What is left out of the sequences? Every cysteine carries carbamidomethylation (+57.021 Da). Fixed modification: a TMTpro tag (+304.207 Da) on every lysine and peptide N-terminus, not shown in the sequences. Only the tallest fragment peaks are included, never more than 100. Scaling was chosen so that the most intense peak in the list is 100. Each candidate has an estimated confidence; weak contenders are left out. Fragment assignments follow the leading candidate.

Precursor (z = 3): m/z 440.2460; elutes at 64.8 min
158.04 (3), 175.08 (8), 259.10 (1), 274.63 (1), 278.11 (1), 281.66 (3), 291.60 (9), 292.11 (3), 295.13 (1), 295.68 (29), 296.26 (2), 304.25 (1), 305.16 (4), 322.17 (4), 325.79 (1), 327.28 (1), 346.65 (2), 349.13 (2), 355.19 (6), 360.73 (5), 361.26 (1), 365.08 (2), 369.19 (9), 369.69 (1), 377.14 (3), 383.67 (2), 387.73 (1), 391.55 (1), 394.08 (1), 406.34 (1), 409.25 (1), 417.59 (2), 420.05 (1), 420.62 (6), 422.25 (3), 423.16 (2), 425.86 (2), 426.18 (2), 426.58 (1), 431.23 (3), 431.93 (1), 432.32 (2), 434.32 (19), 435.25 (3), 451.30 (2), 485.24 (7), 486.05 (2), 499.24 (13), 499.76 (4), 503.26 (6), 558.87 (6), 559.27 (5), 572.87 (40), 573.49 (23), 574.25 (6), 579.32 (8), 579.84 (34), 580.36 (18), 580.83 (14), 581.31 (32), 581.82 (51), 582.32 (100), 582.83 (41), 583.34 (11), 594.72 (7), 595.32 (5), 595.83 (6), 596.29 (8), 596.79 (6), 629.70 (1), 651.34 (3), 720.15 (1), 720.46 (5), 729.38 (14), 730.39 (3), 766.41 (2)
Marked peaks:
  175.08 y1 +R
  322.17 y2 +F
  485.24 y3 +Y
  582.32 y4 +P
  291.60 y4 2+
  729.38 y5 +F
  295.68 b2 2+ +ER
  369.19 b3 2+ +F
  499.24 b5 2+ +PY
  572.87 b6 2+ +F
  305.16 y2-NH3
  486.05 y3 M+1
  730.39 y5 M+1
Match: ERFPYFR, firm, 99%
Modifications: only the fixed ones
Theoretical neutral mass: 1317.7154 Da
Intensity explained: 38%
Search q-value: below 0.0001
Source protein: Putative succinoglycan biosynthesis protein (KY5_1598, A0A291Q544)
Residues: 227-233
Protein's organism: Streptomyces formicae
Measured neutral mass: 1317.716 Da
Order taken from the database: E1-R2

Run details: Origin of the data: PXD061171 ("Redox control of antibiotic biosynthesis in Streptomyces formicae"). In terms of species, the sample is from Streptomyces formicae. Peptides were generated by digestion with trypsin. Data were collected with CID fragmentation on Orbitrap Eclipse. Fragment m/z values are accurate only to about 0.5.